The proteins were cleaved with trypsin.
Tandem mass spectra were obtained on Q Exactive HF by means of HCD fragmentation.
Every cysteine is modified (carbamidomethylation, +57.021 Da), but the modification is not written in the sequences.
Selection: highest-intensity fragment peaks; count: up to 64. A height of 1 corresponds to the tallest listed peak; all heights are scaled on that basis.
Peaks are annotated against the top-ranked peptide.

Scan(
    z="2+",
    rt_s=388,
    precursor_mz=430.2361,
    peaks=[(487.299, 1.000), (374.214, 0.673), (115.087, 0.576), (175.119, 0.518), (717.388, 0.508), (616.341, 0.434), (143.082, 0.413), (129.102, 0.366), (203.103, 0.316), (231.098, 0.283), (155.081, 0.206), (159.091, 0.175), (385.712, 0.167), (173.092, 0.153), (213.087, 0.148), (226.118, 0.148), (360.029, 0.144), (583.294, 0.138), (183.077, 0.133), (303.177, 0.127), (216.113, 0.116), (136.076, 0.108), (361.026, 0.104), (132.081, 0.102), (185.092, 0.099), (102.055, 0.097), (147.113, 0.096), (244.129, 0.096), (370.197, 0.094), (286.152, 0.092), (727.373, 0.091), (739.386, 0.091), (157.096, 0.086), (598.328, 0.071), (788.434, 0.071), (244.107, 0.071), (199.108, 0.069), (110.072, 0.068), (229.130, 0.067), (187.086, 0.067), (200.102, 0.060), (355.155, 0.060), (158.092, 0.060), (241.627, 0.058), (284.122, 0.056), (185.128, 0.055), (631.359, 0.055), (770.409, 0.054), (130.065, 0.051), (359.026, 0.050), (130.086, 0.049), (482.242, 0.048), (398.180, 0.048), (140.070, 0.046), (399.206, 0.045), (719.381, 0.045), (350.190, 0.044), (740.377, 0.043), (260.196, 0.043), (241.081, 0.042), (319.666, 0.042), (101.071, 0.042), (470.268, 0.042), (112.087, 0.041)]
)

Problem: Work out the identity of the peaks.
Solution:
ion	m/z
y4	487.299
y3	374.214
a2	115.087
y1	175.119
y6	717.388
y5	616.341
b2	143.082
internal-TE-CO	203.103
internal-TE	231.098
internal-AT-H2O	155.081
y7-H2O++	385.712
internal-AT	173.092
internal-TE-H2O	213.087
b3-H2O	226.118
y2	303.177
imm E	102.055
b3	244.129
y2-NH3	286.152
y5-H2O	598.328
internal-AQ	200.102
y1-NH3	158.092
internal-LA	185.128
y7-H2O	770.409
y6-H2O++	350.190
imm Q	101.071
y4-NH3	470.268
imm R-NH3	112.087

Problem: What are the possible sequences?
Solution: AATELAQR
Confidence: confident, 99%

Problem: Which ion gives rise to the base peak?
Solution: The peak at m/z 487.299 is y4: the last 4 residues (LAQR), charge 1+.

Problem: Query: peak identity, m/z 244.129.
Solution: Identity of m/z 244.129: b3 - the first 3 residues (AAT), charge 1+.

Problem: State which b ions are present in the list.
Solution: b2 and b3.

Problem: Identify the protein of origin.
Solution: Coiled-coil domain-containing protein 39 (CCDC39, A8IQE0), residues 331 to 338; the same sequence is also encoded elsewhere (other genes: 1).